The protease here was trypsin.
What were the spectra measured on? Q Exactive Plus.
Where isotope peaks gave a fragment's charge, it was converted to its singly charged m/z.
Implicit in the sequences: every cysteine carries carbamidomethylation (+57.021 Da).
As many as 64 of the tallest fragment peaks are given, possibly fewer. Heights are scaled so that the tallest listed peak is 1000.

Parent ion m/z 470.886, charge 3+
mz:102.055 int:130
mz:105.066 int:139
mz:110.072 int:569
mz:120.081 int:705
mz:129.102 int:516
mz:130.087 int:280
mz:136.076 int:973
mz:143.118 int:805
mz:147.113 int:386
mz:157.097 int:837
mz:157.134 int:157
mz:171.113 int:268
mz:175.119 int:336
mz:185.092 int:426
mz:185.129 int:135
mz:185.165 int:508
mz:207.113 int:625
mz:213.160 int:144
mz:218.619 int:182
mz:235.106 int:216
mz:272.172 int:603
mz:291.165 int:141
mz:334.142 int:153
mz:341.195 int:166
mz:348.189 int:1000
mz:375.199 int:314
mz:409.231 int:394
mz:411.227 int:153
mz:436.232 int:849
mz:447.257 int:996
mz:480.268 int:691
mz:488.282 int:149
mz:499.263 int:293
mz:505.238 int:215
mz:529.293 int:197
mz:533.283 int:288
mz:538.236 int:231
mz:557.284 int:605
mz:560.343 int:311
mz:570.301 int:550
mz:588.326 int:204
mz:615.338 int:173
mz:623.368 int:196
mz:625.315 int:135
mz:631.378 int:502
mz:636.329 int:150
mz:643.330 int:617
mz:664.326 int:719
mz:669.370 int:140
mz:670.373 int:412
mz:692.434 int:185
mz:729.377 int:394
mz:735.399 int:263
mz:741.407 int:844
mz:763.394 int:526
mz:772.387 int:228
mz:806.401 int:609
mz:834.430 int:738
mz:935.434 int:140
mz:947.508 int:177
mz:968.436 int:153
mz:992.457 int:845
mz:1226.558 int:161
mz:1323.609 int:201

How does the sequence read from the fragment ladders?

The precursor, m/z 470.886 with charge state 3+, has neutral mass 1409.636 Da.

The y series is read from the C-terminus and starts from water plus a proton (19.018):
y1 175.119: +156.101 = R
y2 272.172: +97.053 = P
y3 409.231: +137.059 = H
y4 480.268: +71.037 = A
y5 643.330: +163.062 = Y
y6 806.401: +163.071 = Y
y7 935.434: +129.033 = E
y8 992.457: +57.023 = G
y10 1226.558: +234.101 = possibly A + Y, or F + S, or H + P (order not shown)
y11 1323.609: +97.051 = P
Subtracting the last y ion from MH+: 87.03 = S

Sequence with mass gaps: SP<gap 234.101>GEYYAHPR.

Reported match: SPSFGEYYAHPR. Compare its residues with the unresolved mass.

234.101 Da is SF, whose residues add up to 234.100.
The whole peptide comes to 1409.636 Da, against 1409.636 measured.

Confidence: confident, 99%
Annotation:
m/z 102.06: imm. E
m/z 110.07: imm. H
m/z 120.08: imm. F
m/z 136.08: imm. Y
m/z 157.10: a2
m/z 175.12: y1
m/z 185.09: b2
m/z 272.17: y2
m/z 334.14: internal-FGE
m/z 409.23: y3
m/z 480.27: y4
m/z 643.33: y5
m/z 806.40: y6
m/z 935.43: y7
m/z 992.46: y8
m/z 1226.56: y10
m/z 1323.61: y11